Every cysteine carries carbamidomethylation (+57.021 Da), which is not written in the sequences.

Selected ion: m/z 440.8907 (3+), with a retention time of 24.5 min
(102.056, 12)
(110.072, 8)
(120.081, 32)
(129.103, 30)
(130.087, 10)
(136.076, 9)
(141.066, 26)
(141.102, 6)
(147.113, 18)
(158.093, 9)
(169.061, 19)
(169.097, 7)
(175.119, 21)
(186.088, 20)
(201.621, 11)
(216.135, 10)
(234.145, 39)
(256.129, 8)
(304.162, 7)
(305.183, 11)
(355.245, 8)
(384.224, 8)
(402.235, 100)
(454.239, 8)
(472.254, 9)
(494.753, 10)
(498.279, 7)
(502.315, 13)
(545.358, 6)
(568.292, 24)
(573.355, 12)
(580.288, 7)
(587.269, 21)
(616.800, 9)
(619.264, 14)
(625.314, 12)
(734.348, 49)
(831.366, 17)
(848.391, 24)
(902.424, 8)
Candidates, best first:
#1 RVVFAEGEEER, firm, 99%
Mods: none | Formula: C56H89N17O20 | Precursor mass error: +2.5 ppm | Cleavages seen: 6 of 10
Interpreted peaks: imm(E) 102.056; imm(F) 120.081; y_1-NH3 158.093; y_1 175.119; y_2 304.162; b_3 355.245; b_4 502.315; a_5 545.358; b_5 573.355; y_5 619.264

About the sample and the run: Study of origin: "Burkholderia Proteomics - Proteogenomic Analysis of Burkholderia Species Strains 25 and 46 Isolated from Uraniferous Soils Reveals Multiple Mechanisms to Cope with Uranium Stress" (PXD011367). Biological source: Burkholderia sp. H5.7(2011). Recorded for this sample: strain: SRS-46; genome: SAMN08567954; material: cells; treatment: untreated (no uranium); dose: 0 µM uranium; time: 1 day; medium: 4 M medium with 0.04% yeast extract. Digestion: trypsin. Which instrument? Q Exactive.